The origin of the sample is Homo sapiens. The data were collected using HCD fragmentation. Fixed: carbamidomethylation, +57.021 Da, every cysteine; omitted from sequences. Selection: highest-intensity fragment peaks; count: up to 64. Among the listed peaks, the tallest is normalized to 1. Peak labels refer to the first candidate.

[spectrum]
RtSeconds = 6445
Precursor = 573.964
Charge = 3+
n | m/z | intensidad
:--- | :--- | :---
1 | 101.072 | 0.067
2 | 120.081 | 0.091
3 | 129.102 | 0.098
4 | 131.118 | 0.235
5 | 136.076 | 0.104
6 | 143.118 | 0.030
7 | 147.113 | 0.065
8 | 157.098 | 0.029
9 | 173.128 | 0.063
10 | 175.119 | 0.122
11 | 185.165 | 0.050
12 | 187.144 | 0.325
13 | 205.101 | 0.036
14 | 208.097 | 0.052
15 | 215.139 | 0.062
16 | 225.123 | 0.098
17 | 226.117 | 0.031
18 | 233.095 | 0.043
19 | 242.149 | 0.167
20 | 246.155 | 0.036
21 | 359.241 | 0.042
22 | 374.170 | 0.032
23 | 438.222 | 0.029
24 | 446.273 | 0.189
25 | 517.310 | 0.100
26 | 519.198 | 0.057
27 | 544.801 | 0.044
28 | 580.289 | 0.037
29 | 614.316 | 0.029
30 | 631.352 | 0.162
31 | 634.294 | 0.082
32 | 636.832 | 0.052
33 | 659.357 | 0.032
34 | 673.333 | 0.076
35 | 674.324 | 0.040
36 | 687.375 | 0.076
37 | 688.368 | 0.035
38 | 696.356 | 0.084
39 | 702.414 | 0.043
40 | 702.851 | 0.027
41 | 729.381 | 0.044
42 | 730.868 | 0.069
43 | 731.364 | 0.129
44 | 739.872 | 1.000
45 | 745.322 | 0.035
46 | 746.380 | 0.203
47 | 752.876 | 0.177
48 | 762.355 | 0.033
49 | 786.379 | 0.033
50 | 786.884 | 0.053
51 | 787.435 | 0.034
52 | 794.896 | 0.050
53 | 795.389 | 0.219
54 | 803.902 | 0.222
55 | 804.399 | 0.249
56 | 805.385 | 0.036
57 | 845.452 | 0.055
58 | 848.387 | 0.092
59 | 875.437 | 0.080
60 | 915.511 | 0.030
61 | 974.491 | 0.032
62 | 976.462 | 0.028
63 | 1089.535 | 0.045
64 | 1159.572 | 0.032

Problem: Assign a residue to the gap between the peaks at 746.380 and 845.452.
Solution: Gap 99.072: valine (V), residue mass 99.068.

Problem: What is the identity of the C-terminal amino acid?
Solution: Arginine [R].

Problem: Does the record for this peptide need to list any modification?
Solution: No, nothing to report.

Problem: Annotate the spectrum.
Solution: 175.119 (y1), 246.155 (y2), 359.241 (y3), 446.273 (y4), 517.310 (y5), 631.352 (y6), 746.380 (y7), 845.452 (y8), 696.356 (y12 2+), 739.872 (y13 2+), 803.902 (y14 2+), 242.149 (b2), 875.437 (b7), 438.222 (b7 2+), 1089.535 (b9), 730.868 (y13-H2O 2+), 731.364 (y13-NH3 2+), 794.896 (y14-H2O 2+), 795.389 (y14-NH3 2+), 225.123 (b2-NH3), 101.072 (immonium Q), 120.081 (immonium F), 804.399 (y14 2+ 13C)

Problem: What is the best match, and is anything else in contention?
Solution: LQSFRQDVDNASLAR
P(correct): 99%

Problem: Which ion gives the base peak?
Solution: Assignment for m/z 739.872: y13 2+, i.e. the last 13 residues (SFRQDVDNASLAR), charge 2+.

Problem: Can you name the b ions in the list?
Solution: b2, b7 and b9.

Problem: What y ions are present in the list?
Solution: y1, y2, y3, y4, y5, y6, y7, y8, y12, y13 and y14.

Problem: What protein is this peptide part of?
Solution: Vimentin (VIM, P08670), residues 203 to 217.